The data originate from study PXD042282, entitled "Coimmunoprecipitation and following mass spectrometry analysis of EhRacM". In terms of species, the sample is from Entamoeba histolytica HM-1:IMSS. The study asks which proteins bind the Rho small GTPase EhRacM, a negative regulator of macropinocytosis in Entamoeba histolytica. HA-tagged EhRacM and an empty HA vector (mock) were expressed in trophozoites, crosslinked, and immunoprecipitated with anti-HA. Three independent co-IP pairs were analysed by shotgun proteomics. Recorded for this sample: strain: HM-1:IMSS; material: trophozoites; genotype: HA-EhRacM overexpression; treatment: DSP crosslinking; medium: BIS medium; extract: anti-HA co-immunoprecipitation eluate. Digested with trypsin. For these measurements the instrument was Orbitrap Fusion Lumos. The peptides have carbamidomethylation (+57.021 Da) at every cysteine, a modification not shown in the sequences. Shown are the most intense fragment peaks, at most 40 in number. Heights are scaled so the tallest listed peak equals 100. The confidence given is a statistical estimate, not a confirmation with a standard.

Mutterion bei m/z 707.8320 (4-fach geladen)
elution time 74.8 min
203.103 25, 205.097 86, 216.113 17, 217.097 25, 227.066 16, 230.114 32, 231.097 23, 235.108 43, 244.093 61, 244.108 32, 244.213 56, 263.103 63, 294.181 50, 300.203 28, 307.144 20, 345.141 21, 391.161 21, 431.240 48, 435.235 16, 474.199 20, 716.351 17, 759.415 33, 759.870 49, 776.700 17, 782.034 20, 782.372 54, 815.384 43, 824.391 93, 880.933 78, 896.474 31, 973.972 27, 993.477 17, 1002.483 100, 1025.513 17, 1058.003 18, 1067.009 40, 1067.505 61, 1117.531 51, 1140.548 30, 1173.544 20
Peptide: GFFDQTEGWIESYKDEHTQVHFK
Match confidence: 99%
Alternative assignments: none found
Error: +3.9 ppm
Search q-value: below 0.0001
Measured neutral mass: 2827.299 Da
Order not fixed by the main ion series: G1-F2, F3-Q5, Y13-K14, T18-V20, F22-K23
Ion assignments: y2 (294.181); y3 (431.240); y6 (759.415); y7 (896.474); y8 (1025.513); y9 (1140.548); y11^2+ (716.351); y12^2+ (759.870); y13^2+ (824.391); y14^2+ (880.933); y15^2+ (973.972); y16^2+ (1002.483); y17^2+ (1067.009); y18^2+ (1117.531); b2 (205.097); y13-H2O^2+ (815.384); y16-H2O^2+ (993.477); y17-H2O^2+ (1058.003); int. TE-CO (203.103); int. GW-CO (216.113); int. QT (230.114); int. TE (231.097); int. FD-CO (235.108); int. DQ (244.093); int. GW (244.108); int. FD (263.103); int. DQT (345.141); int. FDQ (391.161); int. TEGW (474.199); y17^2+ 13C (1067.505)